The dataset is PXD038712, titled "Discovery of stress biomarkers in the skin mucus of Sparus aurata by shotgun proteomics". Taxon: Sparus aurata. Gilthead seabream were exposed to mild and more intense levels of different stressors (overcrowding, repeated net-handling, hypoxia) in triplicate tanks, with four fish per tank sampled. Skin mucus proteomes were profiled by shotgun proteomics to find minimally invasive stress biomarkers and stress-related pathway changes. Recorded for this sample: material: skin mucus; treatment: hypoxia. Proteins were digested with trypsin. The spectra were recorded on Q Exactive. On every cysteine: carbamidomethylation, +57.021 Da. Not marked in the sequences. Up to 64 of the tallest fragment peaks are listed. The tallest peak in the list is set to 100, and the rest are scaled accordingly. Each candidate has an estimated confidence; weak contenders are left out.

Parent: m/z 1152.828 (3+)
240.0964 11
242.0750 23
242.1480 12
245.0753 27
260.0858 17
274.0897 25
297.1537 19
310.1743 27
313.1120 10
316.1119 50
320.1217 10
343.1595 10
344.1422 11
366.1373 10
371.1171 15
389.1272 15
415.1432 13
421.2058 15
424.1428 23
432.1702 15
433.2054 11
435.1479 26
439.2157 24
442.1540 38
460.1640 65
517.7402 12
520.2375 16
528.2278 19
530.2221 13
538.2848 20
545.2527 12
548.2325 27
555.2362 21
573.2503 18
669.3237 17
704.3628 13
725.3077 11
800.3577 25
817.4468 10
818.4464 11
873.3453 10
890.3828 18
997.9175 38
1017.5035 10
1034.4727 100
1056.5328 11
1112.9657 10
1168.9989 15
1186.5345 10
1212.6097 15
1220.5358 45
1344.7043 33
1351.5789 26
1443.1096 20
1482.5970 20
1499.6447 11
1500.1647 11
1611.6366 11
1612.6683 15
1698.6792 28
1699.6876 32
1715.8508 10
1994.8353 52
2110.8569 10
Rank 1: GSDEAIGFDDILNDPAQSEMMGEPHMMVEYK (confidence 99%)
Modified residues: none | Chemical formula: C146H222N36O53S4 | Calculated mass: 3455.4666 Da | Explained intensity: 68% | Species: Sparus aurata
Explained peaks:
240.0964 11 ?
242.0750 23 b3-H2O
242.1480 12 internal AIG
245.0753 27 internal DE
260.0858 17 b3
274.0897 25 ?
297.1537 19 internal PAQ
310.1743 27 y2
313.1120 10 ?
316.1119 50 internal DEA
320.1217 10 internal GFD
343.1595 10 internal LND
344.1422 11 internal DDI
366.1373 10 ?
371.1171 15 b4-H2O
389.1272 15 b4
415.1432 13 ?
421.2058 15 y3-H2O
424.1428 23 ?
432.1702 15 a5
433.2054 11 internal IGFD
435.1479 26 internal GFDD
439.2157 24 y3
442.1540 38 b5-H2O
460.1640 65 b5
517.7402 12 y8²⁺
520.2375 16 ?
528.2278 19 ?
530.2221 13 ?
538.2848 20 y4
545.2527 12 a6
548.2325 27 ?
555.2362 21 b6-H2O
573.2503 18 b6
669.3237 17 y5
704.3628 13 ?
725.3077 11 internal PHMMVE
800.3577 25 y6
817.4468 10 ?
818.4464 11 ?
873.3453 10 ?
890.3828 18 ?
997.9175 38 y17²⁺
1017.5035 10 ?
1034.4727 100 y8
1056.5328 11 ?
1112.9657 10 ?
1168.9989 15 y20²⁺
1186.5345 10 ?
1212.6097 15 ?
1220.5358 45 y10
1344.7043 33 ?
1351.5789 26 y11
1443.1096 20 ?
1482.5970 20 ?
1499.6447 11 ?
1500.1647 11 ?
1611.6366 11 ?
1612.6683 15 ?
1698.6792 28 y14
1699.6876 32 y14 M+1
1715.8508 10 ?
1994.8353 52 y17
2110.8569 10 ?